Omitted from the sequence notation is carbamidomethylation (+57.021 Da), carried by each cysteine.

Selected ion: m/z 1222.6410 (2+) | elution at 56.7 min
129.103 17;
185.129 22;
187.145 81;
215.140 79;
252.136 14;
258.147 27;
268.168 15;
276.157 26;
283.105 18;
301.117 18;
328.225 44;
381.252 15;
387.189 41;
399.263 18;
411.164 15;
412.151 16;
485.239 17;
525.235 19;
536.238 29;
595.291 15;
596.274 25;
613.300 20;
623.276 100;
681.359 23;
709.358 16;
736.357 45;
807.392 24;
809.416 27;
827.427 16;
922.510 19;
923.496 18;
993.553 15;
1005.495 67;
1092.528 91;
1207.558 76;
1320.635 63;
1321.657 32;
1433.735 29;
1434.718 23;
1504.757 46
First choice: TLLAQGN[Deamidated]QIALLDSPTALSMEEK
Certainty: very weak
Other candidates: TLLAQGNQ[Deamidated]IALLDSPTALSMEEK, very weak; TLLAQ[Deamidated]GNQIALLDSPTALSMEEK, very weak
Localization is not certain.
Protein match: Kinesin-like protein KIF16B (KIF16B, Q96L93)
Location: 385-407
Interpreted peaks, taking the likeliest candidate: 623.276 y5, 1092.528 y10, 187.145 a2, 215.140 b2, 1207.558 y11, 1005.495 y9, 1320.635 y12, 1504.757 y14, 736.357 y6, 328.225 b3, 387.189 y3-H2O, 1433.735 y13, 536.238 y4, 258.147 y2-H2O, 809.416 y15²⁺, 276.157 y2, 807.392 y7, 681.359 b7-H2O, 185.129 internal LA, 922.510 b9-H2O, 399.263 b4, 301.117 internal QGN[Deamidated], 923.496 b9-NH3, 129.103 y1-H2O, 827.427 b8, 993.553 b10-H2O, 381.252 b4-H2O

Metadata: Derived from Homo sapiens. The digest was prepared with trypsin. Fragmentation used: HCD.